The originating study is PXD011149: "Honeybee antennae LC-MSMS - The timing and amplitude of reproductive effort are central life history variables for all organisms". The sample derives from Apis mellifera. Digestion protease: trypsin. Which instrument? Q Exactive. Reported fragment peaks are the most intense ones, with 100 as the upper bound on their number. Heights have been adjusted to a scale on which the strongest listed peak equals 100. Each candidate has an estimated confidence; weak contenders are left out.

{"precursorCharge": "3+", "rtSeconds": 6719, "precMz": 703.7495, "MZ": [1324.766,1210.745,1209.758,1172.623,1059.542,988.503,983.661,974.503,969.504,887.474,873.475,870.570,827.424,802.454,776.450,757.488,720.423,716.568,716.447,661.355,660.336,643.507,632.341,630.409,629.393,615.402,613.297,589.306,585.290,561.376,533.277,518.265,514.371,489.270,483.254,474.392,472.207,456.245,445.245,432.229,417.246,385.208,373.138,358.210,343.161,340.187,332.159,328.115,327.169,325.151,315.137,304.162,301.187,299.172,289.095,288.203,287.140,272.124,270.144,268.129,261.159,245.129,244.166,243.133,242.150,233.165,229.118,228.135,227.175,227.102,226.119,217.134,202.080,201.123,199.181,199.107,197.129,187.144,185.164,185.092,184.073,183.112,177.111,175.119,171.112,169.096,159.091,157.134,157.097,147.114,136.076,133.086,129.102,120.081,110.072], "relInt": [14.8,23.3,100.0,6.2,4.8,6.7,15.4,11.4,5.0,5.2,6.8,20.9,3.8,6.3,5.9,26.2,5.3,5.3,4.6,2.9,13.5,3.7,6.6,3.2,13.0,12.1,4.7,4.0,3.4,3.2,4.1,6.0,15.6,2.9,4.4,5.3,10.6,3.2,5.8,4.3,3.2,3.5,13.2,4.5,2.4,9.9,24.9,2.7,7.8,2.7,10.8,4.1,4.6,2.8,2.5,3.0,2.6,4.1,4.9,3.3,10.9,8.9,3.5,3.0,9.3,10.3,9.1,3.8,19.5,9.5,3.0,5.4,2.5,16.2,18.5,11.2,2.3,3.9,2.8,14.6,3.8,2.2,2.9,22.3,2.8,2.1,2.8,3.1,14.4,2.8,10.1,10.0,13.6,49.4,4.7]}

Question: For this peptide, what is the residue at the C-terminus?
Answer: Residue: arginine (R).

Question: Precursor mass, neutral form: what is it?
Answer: The value is 2108.227 Da, the product of (m/z − 1.00728) and 3.

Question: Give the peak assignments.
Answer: y1 175.12; y2 288.20; y4 514.37; y5 629.39; y6 757.49; y7 870.57; y8 983.66; y10 1209.76; y11 1324.77; y13^2 776.45; b2 185.09; b3 332.16; b4 445.25; a2 157.10; a3 304.16; a4 417.25; int. PE-CO 199.11; int. LL-CO 199.18; int. DI-CO 201.12; int. PF-CO 217.13; int. PE 227.10; int. LL 227.18; int. LN 228.14; int. DI 229.12; int. FL-CO 233.17; int. EL 243.13; int. PF 245.13; int. FL 261.16; int. PEL 340.19; int. LND 343.16; int. PFL 358.21; int. LLND 456.25; imm. F 120.08

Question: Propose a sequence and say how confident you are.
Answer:
* SPFLLLNDPELIKDILIR | 99%